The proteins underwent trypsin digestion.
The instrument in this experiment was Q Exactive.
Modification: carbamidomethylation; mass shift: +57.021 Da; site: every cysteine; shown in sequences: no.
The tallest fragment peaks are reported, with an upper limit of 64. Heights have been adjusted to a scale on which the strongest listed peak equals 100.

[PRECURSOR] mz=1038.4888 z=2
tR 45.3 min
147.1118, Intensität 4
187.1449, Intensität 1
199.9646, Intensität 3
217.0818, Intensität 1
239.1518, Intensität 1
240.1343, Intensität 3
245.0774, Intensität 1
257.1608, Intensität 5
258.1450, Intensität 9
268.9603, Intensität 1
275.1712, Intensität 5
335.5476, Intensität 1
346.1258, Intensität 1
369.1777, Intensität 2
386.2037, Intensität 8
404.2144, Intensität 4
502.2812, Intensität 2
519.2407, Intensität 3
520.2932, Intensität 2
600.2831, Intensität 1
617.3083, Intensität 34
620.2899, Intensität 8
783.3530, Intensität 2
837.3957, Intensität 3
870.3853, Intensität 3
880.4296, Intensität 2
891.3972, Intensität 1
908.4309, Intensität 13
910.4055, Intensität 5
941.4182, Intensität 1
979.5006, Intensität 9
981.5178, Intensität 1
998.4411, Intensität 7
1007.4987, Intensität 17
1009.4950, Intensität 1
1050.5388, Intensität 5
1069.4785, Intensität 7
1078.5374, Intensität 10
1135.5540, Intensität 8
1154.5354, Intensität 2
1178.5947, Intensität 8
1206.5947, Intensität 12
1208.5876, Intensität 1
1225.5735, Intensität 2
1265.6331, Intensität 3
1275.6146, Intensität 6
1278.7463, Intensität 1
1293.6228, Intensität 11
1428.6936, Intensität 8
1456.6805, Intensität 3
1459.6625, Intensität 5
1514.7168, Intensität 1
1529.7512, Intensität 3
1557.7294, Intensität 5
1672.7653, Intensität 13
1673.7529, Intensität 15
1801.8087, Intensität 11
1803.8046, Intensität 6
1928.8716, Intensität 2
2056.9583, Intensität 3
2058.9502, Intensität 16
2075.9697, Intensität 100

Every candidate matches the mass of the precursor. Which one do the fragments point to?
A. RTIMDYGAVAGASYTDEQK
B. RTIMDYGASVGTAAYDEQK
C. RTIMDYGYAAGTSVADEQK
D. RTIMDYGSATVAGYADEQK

A, i.e. RTIMDYGAVAGASYTDEQK.

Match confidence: 99%
Assignments: 147.1118 [y1], 217.0818 [int TD], 245.0774 [int DE], 257.1608 [y2-H2O], 258.1450 [y2-NH3], 275.1712 [y2], 346.1258 [int TDE], 386.2037 [y3-H2O], 404.2144 [y3], 502.2812 [b4], 519.2407 [y4], 600.2831 [b5-NH3], 617.3083 [b5], 620.2899 [y5], 783.3530 [y6], 837.3957 [b7], 870.3853 [y7], 880.4296 [a8], 891.3972 [b8-NH3], 908.4309 [b8], 941.4182 [y8], 979.5006 [a9], 998.4411 [y9], 1007.4987 [b9], 1050.5388 [a10], 1069.4785 [y10], 1078.5374 [b10], 1135.5540 [b11], 1178.5947 [a12], 1206.5947 [b12], 1265.6331 [a13], 1275.6146 [b13-H2O], 1293.6228 [b13], 1428.6936 [a14], 1456.6805 [b14], 1459.6625 [y14], 1529.7512 [a15], 1557.7294 [b15], 1672.7653 [b16], 1801.8087 [b17], 2075.9697 [parent]